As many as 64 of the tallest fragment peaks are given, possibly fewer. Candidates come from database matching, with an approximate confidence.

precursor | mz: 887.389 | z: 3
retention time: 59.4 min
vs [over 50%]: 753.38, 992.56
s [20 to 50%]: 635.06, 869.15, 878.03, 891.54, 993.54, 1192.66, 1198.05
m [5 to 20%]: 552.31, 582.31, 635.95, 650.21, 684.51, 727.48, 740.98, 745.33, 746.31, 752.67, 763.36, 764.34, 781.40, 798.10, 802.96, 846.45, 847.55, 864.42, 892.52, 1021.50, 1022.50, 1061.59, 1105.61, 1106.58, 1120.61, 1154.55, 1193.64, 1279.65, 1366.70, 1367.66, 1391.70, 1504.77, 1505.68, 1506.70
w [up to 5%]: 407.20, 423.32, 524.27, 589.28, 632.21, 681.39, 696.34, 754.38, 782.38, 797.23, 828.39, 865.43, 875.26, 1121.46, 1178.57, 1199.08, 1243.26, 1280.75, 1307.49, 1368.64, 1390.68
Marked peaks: 798.10 y(13)++ | 1061.59 y(18)++ | 1154.55 y(19)++ | 1198.05 y(20)++ | 1279.65 y(21)++ | 1390.68 b(12) | 781.40 b(14)++ | 1243.26 b(21)++ | 635.06 b(5)-H2O or y(10)++
First choice: TYSWDNAQVLLVGNKC[Carbamidomethyl]DM[Oxidation]EDER at M+1 40%; alternatively TYSWDN[Deamidated]AQVLLVGNKC[Carbamidomethyl]DM[Oxidation]EDER 20%; alternatively TYSWDNAQ[Deamidated]VLLVGNKC[Carbamidomethyl]DM[Oxidation]EDER 5%
Neutral mass: 2659.145 Da (M+1 peak)

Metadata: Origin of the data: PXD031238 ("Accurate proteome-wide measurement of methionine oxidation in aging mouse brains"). Derived from Mus musculus. Sample details: strain: C57BL/6; material: brain cortex. Peptides were produced with trypsin as the protease. Data were collected with CID fragmentation on Orbitrap Fusion Lumos. MS2 resolution: low (0.5 m/z tolerance).